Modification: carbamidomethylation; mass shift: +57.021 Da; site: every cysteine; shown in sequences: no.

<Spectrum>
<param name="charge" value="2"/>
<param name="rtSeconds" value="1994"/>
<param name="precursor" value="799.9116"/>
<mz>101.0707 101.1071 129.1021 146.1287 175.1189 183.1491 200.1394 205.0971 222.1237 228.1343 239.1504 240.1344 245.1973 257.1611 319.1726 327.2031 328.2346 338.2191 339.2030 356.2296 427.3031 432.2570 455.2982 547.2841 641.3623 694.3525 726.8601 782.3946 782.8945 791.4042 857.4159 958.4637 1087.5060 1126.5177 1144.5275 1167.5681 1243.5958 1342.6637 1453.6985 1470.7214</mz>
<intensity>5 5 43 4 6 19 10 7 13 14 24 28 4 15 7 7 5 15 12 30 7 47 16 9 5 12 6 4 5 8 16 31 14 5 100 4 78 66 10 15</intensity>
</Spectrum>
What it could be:
- KQVVGETYFDLSGR: confident
Modifications: none
Molecular formula: C71H111N19O23
Calculated mass: 1597.8100 Da
Explained intensity: 86%
Bond coverage: 12 of 13
Annotation: imm(Q) at 101.0707, a1 at 101.1071, y1 at 175.1189, QV-CO internal at 200.1394, QV internal at 228.1343, b2-H2O at 239.1504, b2-NH3 at 240.1344, b2 at 257.1611, y3 at 319.1726, QVV internal at 327.2031, a3 at 328.2346, b3-H2O at 338.2191, b3-NH3 at 339.2030, b3 at 356.2296, a4 at 427.3031, y4 at 432.2570, b4 at 455.2982, y5 at 547.2841, b6 at 641.3623, y6 at 694.3525, y13-H2O^2 at 726.8601, p-NH3^2 at 791.4042, y7 at 857.4159, y8 at 958.4637, y9 at 1087.5060, y10-H2O at 1126.5177, y10 at 1144.5275, b10 at 1167.5681, y11 at 1243.5958, y12 at 1342.6637, y13-NH3 at 1453.6985, y13 at 1470.7214

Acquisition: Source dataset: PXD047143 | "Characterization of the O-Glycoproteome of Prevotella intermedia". Origin (species): Prevotella intermedia ATCC 25611 = DSM 20706. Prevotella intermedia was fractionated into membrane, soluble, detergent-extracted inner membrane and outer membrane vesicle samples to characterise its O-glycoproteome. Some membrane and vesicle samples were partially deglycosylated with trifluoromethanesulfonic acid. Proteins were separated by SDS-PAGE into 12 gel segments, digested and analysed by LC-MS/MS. Recorded for this sample: strain: ATCC 25611. Proteins were cut into peptides with trypsin. Instrument used: Orbitrap Fusion Lumos.